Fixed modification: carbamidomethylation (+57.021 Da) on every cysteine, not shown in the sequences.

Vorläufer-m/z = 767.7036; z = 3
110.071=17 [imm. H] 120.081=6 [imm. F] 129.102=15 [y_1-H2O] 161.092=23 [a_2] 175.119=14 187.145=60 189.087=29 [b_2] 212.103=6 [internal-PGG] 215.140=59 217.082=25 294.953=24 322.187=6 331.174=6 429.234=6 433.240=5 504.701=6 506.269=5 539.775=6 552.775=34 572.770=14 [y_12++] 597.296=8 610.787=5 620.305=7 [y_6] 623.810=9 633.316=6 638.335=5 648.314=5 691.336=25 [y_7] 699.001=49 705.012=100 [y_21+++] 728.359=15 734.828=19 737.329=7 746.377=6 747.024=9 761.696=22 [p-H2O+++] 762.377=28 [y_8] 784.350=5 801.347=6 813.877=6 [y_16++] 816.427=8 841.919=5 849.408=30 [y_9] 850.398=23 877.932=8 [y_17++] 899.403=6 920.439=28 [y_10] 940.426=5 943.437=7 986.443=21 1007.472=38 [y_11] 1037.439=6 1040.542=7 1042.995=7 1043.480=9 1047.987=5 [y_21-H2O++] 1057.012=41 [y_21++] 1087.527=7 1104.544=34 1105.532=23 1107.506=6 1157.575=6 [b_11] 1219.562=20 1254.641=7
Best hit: TSPGGFKFTFSHSASAANGTNSK
Posterior probability: 0.90
Mods: none; Elemental formula: C100H149N29O34; Protein match: Serine/threonine-protein phosphatase 4 regulatory subunit 3B (PPP4R3B, Q5MIZ7); Organism: Homo sapiens; Order not shown by the fragments: T1-S2, P3-F6, F8-S11, N18-K23
Looks chimeric with: TLVDPENM[+15.9949]LATANK (2+, m/z 766.89): 215.140 (b_2), 429.234 (b_4), 433.240 (y_4), 1104.544 (y_10), 1219.562 (y_11)

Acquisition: The biological source of the sample is Homo sapiens. Protease: trypsin. Which fragmentation method? HCD.